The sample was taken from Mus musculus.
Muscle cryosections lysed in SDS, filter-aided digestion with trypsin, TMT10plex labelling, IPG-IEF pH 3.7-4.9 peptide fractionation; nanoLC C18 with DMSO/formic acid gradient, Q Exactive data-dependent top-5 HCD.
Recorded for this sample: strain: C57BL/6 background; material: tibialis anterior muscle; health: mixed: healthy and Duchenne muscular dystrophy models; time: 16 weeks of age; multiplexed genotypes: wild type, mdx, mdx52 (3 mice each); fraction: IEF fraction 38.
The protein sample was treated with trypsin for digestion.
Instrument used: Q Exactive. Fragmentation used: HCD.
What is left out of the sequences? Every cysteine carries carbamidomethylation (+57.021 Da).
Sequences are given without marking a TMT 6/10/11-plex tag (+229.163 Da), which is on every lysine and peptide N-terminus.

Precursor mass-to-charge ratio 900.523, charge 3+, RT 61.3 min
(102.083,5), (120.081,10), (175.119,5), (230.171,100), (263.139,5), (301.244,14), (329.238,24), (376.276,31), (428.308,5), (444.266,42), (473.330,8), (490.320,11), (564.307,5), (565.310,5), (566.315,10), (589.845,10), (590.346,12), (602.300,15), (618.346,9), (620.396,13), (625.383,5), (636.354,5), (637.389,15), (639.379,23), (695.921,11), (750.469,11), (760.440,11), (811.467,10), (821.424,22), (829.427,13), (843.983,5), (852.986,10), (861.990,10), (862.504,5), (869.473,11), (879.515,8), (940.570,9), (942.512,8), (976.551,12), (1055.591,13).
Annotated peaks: 376.276 [y1], 490.320 [y2], 637.389 [y3], 750.469 [y4], 879.515 [y5], 329.238 [b1], 444.266 [b2], 821.424 [b5], 589.845 [b6^2], 639.379 [b7^2], 695.921 [b8^2], 760.440 [b9^2], 852.986 [b11-17^2], 301.244 [a1], 263.139 [internal YV], 120.081 [Imm-F], 230.171 [whole tag], 590.346 [b6^2 isotope]
ID: VDYVDKVLETTVEIFNK [almost certain, 99%]
Modified residues: only the fixed ones
Formula: C116[13C]12H206N23[15N]3O36
Theoretical neutral mass: 2698.5402 Da
Backbone bonds with an ion: 12 of 16
Protein's organism: Mus musculus